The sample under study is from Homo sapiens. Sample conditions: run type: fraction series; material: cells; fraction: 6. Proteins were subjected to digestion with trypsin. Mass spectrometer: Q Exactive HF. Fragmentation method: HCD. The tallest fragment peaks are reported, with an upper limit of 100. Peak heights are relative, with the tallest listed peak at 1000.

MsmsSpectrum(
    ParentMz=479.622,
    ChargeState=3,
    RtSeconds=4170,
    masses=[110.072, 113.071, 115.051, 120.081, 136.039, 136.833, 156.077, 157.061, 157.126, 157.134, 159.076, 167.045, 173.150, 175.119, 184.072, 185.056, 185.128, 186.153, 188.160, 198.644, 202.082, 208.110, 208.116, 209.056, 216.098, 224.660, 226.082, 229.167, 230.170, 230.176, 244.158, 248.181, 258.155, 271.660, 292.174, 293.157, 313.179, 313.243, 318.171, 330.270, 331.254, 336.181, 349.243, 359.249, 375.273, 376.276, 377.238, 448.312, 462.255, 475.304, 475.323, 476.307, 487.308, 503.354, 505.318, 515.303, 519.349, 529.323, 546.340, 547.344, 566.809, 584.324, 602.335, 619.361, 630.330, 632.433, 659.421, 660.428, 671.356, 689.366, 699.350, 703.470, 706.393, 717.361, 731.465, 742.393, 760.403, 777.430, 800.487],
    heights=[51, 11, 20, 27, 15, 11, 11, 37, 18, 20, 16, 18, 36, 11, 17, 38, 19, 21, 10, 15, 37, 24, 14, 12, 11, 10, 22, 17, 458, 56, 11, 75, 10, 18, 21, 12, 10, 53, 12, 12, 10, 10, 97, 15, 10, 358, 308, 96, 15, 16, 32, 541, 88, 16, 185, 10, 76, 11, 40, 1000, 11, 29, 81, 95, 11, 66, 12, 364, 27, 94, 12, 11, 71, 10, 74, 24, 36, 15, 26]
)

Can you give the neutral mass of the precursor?
First m/z − 1.00728, then × 3: 1435.844 Da.

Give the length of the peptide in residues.
Peptide length = 9 residues.

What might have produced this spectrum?
(tmt)-FVALASNEK(tmt), 0.99

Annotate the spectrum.
120.08 is imm F, 157.13 is int. AL-CO, 159.08 is int. AS, 184.07 is int. SN-H2O, 185.13 is int. AL, 202.08 is int. SN, 230.17 is intact tag, 244.16 is y2-H2O++, 349.24 is a1+, 359.25 is y1-NH3+, 376.28 is y1+, 377.24 is b1+, 448.31 is a2+, 476.31 is b2+, 487.31 is y2-H2O+, 505.32 is y2+, 519.35 is a3+, 547.34 is b3+, 602.34 is y3-NH3+, 619.36 is y3+, 632.43 is a4+, 660.43 is b4+, 689.37 is y4-NH3+, 703.47 is a5+, 706.39 is y4+, 731.47 is b5+, 760.40 is y5-NH3+, 777.43 is y5+, 800.49 is b6-H2O+

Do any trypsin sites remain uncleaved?
No, none.

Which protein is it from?
DNA fragmentation factor subunit alpha (DFFA, O00273), residues 85 to 93.